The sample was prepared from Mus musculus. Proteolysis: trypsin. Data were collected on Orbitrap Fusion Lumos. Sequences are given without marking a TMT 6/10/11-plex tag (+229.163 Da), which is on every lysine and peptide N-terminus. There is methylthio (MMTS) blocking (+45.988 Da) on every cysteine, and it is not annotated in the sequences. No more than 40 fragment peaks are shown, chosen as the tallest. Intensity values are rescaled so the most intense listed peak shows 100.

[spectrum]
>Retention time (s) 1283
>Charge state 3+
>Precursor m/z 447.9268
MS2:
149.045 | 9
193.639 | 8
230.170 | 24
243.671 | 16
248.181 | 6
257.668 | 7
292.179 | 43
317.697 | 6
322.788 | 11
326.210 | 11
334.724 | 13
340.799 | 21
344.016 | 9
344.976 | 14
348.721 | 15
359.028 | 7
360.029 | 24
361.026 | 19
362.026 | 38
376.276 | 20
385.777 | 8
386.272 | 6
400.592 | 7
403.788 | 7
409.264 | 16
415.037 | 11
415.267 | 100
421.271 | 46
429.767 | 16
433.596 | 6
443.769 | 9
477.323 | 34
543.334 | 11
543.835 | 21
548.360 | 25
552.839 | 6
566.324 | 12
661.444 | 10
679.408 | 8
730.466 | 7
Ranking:
1) RQS(ph)LATK (99%)
Chemical formula: C49[13C]8H103N14[15N]2O18P; Mass error: +0.2 ppm; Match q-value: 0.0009; Protein: Unconventional myosin-Ic (Myo1c, Q9WTI7); Location: 734-740
What each peak is: b1++ 193.639 | tag ion 230.170 | b2++ 257.668 | b3-H3PO4++ 292.179 | b4-H3PO4++ 348.721 | y1+ 376.276 | b1+ 386.272 | parent-H3PO4+++ 415.267 | y6-H3PO4++ 429.767 | y2+ 477.323 | y3+ 548.360 | y4+ 661.444 | y5-H3PO4+ 730.466